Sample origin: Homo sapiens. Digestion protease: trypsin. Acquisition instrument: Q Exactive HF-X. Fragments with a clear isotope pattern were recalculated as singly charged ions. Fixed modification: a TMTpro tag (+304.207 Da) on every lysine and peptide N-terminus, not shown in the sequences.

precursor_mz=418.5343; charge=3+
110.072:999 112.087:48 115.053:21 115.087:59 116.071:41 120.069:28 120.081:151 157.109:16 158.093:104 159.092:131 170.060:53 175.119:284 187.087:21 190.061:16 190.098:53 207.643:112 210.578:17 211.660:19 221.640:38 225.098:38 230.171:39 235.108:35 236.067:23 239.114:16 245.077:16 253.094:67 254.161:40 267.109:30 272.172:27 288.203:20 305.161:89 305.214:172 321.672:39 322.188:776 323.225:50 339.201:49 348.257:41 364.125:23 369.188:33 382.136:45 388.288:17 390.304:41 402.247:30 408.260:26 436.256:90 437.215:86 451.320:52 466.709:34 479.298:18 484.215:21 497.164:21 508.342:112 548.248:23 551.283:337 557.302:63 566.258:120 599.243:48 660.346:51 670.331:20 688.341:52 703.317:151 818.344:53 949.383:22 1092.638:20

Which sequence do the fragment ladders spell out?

Precursor: m/z 418.5343; charge: 3+; neutral mass: 1252.581 Da.

y fragments, read from the C-terminus, starting with one water and one proton (19.018):
y1 175.119: +156.101 = R
y2 322.188: +147.069 = F
y3 437.215: +115.027 = D
y4 566.258: +129.043 = E
y5 703.317: +137.059 = H
y6 818.344: +115.027 = D
From the final y ion to the whole peptide (MH+): 435.24 = M with the terminal +304.21

Series: b; read from: N-terminus; start: a proton (1.007):
b1 436.256: +435.249 = M with the terminal +304.21
b2 551.283: +115.027 = D
b3 688.341: +137.058 = H

The sequence assigned to this spectrum is MDHEDFR, and its computed mass is 1252.583 Da.

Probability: 0.99
Marked peaks: 110.072: immonium H | 112.087: immonium R-NH3 | 120.081: immonium F | 157.109: y1-H2O | 158.093: y1-NH3 | 175.119: y1 | 225.098: int. DH-CO | 235.108: y5+++ | 239.114: int. HE-CO | 245.077: int. ED | 253.094: int. DH | 267.109: int. HE | 305.161: y2-NH3 | 305.214: intact tag | 322.188: y2 | 364.125: int. DHE-H2O | 382.136: int. DHE | 408.260: a1 | 436.256: b1 | 437.215: y3 | 466.709: b5++ | 497.164: int. DHED | 548.248: y4-H2O | 551.283: b2 | 566.258: y4 | 660.346: a3 | 670.331: b3-H2O | 688.341: b3 | 703.317: y5 | 818.344: y6